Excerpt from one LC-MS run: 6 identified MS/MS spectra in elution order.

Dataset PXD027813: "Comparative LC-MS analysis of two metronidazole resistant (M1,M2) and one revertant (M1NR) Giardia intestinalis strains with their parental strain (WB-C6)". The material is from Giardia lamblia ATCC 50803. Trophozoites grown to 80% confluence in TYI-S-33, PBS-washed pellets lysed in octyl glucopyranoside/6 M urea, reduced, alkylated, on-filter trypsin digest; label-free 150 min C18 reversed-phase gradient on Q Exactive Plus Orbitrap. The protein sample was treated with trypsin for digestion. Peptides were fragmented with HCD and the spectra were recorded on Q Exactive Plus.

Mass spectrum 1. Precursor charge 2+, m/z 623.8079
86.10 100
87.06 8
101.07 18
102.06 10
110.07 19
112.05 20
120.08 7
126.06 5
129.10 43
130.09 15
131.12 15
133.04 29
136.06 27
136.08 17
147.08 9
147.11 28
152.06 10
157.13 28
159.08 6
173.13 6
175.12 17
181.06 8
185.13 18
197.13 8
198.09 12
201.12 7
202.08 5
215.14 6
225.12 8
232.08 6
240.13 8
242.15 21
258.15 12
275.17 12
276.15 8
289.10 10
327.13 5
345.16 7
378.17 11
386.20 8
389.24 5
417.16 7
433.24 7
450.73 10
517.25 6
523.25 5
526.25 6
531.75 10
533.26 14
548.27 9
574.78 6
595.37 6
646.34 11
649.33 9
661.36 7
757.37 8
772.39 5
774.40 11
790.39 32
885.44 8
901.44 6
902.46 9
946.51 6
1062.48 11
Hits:
* LAC[Carbamidomethyl]QQIEEQK	very strong, 99%
Ion assignments:
immonium L/I 86.10
immonium Q 101.07
immonium E 102.06
y1-H2O 129.10
y1-NH3 130.09
immonium C(cam) 133.04
y1 147.11
a2 157.13
b2 185.13
y2-NH3 258.15
y2 275.17
b3 345.16
y3-H2O 386.20
internal-C[Carbamidomethyl]QQ 417.16
y8++ 531.75
y4 533.26
y5 646.34
y6-NH3 757.37
y6 774.40
y7-NH3 885.44
y7 902.46
y8 1062.48

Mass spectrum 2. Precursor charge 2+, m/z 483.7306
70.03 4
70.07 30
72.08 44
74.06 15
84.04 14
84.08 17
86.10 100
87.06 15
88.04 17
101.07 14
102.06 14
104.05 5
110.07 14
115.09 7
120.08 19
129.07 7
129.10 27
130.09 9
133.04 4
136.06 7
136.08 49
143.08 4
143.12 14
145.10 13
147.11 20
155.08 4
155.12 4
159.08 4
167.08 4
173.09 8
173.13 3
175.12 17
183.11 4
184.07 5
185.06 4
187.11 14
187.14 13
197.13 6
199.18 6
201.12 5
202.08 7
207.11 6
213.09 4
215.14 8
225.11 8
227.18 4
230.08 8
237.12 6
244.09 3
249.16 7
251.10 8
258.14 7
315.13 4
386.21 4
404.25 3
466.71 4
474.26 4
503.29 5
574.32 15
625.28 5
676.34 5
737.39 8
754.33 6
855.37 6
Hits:
* NDYADQIK	very strong, 99%
Ion assignments:
immonium Q-NH3 84.04
immonium K-NH3 84.08
immonium L/I 86.10
a1 87.06
immonium D 88.04
immonium Q 101.07
y1-H2O 129.10
y1-NH3 130.09
immonium Y 136.08
y1 147.11
a2 202.08
b2 230.08
internal-ADQ 315.13
y4 503.29
y5 574.32
y6 737.39

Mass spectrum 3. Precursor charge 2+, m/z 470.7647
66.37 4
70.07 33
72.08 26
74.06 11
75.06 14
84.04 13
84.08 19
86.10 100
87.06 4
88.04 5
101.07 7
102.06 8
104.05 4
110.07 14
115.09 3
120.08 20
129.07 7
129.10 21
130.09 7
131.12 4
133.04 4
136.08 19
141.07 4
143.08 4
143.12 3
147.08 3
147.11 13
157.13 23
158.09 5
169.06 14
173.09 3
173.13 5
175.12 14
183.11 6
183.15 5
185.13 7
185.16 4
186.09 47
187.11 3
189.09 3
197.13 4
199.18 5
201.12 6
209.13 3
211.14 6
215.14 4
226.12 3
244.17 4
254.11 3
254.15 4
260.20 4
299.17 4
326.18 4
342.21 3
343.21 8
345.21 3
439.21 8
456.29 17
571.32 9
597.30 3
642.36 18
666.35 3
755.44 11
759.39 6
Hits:
* GQIADLPAR	very strong, 99%
Ion assignments:
immonium P 70.07
immonium Q-NH3 84.04
immonium L/I 86.10
immonium D 88.04
immonium Q 101.07
internal-IA-CO 157.13
a2 158.09
b2-NH3 169.06
y1 175.12
internal-LP-CO 183.15
internal-IA 185.13
b2 186.09
internal-LP 211.14
b3 299.17
y3-NH3 326.18
y3 343.21
y4 456.29
y5 571.32
y6 642.36
y7 755.44

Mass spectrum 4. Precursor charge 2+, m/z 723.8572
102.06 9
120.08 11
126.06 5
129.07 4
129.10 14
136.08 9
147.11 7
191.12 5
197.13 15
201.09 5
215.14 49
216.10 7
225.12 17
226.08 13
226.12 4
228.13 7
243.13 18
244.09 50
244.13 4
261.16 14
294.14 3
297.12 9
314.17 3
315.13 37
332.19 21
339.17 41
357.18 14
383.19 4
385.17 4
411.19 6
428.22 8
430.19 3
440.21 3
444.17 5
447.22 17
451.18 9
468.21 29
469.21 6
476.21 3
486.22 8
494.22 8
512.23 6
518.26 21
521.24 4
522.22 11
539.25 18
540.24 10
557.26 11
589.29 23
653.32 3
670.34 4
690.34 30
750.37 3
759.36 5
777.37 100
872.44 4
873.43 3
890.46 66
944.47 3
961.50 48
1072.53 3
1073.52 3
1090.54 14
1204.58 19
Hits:
* ELNEALSTAADANK	very strong, 99%
Ion assignments:
a1 102.06
y1-H2O 129.10
y1 147.11
internal-EA 201.09
a2 215.14
internal-NE-CO 216.10
b2-H2O 225.12
internal-NE-H2O 226.08
internal-LN 228.13
b2 243.13
internal-NE 244.09
y2-NH3 244.13
y2 261.16
internal-NEA-H2O 297.12
internal-EAL 314.17
internal-NEA 315.13
y3 332.19
b3-H2O 339.17
b3 357.18
y4-NH3 430.19
y4 447.22
b4-H2O 468.21
b4 486.22
y5 518.26
b5-H2O 539.25
b5 557.26
y6 589.29
b6-NH3 653.32
b6 670.34
y7 690.34
y8-H2O 759.36
y8 777.37
y9-H2O 872.44
y9-NH3 873.43
y9 890.46
y10-NH3 944.47
y10 961.50
y11-H2O 1072.53
y11 1090.54
y12 1204.58

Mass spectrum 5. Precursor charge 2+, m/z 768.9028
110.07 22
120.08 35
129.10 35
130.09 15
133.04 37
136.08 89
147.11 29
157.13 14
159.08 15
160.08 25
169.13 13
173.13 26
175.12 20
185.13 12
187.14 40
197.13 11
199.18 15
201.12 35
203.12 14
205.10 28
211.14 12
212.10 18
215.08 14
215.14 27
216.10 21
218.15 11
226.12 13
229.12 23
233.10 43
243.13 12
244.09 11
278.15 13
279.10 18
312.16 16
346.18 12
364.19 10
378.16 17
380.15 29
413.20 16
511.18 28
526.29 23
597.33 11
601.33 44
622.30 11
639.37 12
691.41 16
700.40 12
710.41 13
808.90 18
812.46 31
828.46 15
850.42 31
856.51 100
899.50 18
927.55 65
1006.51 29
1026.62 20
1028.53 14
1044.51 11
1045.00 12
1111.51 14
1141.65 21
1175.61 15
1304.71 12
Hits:
* MTYDVAPSVEIIAK	very strong, 99%
Ion assignments:
y1-H2O 129.10
y1-NH3 130.09
immonium Y 136.08
y1 147.11
y2-NH3 201.12
a2 205.10
b2-H2O 215.08
y2 218.15
b2 233.10
internal-TYD 380.15
internal-PSVE 413.20
b4 511.18
internal-PSVEI 526.29
internal-PSVEII 639.37
y8 856.51
y9 927.55
y10 1026.62
y11 1141.65
y12 1304.71

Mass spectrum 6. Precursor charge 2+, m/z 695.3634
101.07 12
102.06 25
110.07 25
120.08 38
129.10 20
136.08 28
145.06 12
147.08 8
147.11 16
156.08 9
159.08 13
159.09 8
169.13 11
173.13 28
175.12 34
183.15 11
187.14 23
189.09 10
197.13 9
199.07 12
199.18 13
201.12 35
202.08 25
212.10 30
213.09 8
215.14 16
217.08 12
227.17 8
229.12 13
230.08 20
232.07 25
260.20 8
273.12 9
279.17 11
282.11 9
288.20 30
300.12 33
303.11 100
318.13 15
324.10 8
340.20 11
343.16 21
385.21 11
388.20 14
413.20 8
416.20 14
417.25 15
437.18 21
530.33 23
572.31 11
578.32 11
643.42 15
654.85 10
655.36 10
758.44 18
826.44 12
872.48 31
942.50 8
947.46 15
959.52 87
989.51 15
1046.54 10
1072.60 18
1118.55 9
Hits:
* ESTLSNDILELR	very strong, 99%
Ion assignments:
a1 102.06
y1 175.12
a2 189.09
b2-H2O 199.07
b2 217.08
y2 288.20
b3-H2O 300.12
b3 318.13
internal-NDI 343.16
b4-H2O 413.20
y3 417.25
y4 530.33
y10-H2O++ 578.32
y5 643.42
y6 758.44
y7 872.48
y8-NH3 942.50
y8 959.52
y9 1072.60